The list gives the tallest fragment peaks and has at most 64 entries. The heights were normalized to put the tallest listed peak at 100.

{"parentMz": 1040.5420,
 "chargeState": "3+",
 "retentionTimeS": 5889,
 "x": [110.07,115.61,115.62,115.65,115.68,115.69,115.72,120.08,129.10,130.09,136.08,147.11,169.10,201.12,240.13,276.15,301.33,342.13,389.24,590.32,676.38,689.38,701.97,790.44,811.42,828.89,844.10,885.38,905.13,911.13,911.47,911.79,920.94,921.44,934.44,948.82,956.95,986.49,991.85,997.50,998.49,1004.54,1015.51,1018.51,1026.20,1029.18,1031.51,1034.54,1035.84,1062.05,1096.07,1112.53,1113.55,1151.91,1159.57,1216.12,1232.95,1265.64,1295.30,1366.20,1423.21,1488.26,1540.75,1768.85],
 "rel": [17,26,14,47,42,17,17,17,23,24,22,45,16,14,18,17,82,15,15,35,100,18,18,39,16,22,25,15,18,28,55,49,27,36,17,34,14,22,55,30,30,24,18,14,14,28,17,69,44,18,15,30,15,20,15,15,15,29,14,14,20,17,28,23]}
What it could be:
- NRLQQELDDLTVDLDHQRQIVSNLEK, 90%
Modified residues: none
Theoretical neutral mass: 3118.6007 Da
Precursor mass error: +1.1 ppm
Explained intensity: 37%
Cleavages seen: 10 of 25
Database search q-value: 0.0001
Protein's organism: Mus musculus
Measured neutral mass: 3118.604 Da
Peak labels: immonium H = 110.07 | y1-H2O = 129.10 | y1-NH3 = 130.09 | y1 = 147.11 | y2 = 276.15 | y3 = 389.24 | y5 = 590.32 | y11^2 = 676.38 | y6 = 689.38 | y13^2 = 790.44 | b8 = 997.50 | y17^2 = 1004.54 | prec-H2O^3 = 1034.54 | y18^2 = 1062.05 | b9 = 1112.53 | b19^2 = 1159.57 | b20^2 = 1216.12 | b21^2 = 1265.64 | b23^2 = 1366.20 | b13 = 1540.75 | b15 = 1768.85

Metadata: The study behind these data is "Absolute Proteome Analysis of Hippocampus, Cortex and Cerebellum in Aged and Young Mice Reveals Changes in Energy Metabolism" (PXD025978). The sample analysed here came from Mus musculus. Sample details: strain: C57BL/10J; extract: SDS lysate, MED FASP LysC and trypsin digest. The protease used was trypsin. Measured on Q Exactive HF (HCD).